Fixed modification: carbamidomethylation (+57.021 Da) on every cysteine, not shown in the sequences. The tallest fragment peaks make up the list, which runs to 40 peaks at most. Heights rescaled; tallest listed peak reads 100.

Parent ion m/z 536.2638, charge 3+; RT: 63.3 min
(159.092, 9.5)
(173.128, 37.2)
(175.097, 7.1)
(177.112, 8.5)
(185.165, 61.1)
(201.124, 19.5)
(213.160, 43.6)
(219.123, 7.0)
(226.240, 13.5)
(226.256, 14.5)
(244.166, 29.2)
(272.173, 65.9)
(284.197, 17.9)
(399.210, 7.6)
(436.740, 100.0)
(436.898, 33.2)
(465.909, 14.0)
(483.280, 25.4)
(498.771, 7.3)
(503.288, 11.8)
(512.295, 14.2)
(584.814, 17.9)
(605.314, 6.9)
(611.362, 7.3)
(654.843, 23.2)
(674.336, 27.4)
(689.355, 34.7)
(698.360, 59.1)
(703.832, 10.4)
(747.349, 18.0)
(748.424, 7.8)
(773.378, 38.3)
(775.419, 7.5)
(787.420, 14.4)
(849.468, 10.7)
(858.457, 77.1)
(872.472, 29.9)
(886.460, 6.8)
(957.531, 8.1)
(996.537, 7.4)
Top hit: ISS[Phospho]ATAFTHVLHSR (0.95)
Modifications: phosphorylation on S3 | Molecular formula: C67H108N21O23P | Calculated mass: 1605.7665 Da | Bond coverage: 9 of 13 | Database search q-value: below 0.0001 | Order not fixed by the main ion series: S3-A4, T5-A6, H12-R14
Marked peaks:
173.128 a2
201.124 b2
399.210 y3
498.771 y8^2
512.295 y4
584.814 y10^2
611.362 y5
654.843 y12-H3PO4^2
698.360 y13-H3PO4^2
703.832 y12^2
747.349 y13^2
748.424 y6
849.468 y7
996.537 y8
Probable co-eluting peptide: IVAISLDDPK/2 at m/z 535.81, with b2 213.160, y2 244.166, b3 284.197, y6 674.336, y7 787.420, y8 858.457, y9 957.531

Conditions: Sample: Arabidopsis thaliana. Conditions of this sample: strain: Col-0; genotype: wild type; material: shoot; treatment: abscisic acid (ABA); dose: 50 µM; time: 90 min; extract: phosphopeptide enrichment (HAMMOC). The protease used was trypsin. Spectra were acquired by HCD fragmentation; the instrument was Q Exactive.